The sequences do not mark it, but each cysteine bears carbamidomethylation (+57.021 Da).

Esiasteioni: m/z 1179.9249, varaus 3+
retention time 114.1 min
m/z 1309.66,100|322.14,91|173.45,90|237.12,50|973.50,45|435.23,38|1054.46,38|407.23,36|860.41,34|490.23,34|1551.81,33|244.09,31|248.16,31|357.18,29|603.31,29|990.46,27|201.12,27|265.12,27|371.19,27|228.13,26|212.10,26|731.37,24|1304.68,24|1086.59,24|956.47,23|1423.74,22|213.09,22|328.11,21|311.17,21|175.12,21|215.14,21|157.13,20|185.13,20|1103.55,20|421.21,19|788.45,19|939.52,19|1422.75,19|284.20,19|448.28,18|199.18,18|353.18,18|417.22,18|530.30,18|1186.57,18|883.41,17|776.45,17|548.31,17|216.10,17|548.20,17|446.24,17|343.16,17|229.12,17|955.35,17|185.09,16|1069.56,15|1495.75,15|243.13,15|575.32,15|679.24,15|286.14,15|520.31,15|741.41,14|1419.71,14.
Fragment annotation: none made
Putative peptide: none found
Precursor neutral mass: 3536.753 Da

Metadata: Organism: Fusobacterium nucleatum subsp. nucleatum ATCC 23726. Sample details: strain: ATCC 23726; material: cells; genome: NZ_CP028109.1. The proteins were cleaved with trypsin. Spectra were recorded on Orbitrap Fusion using HCD fragmentation.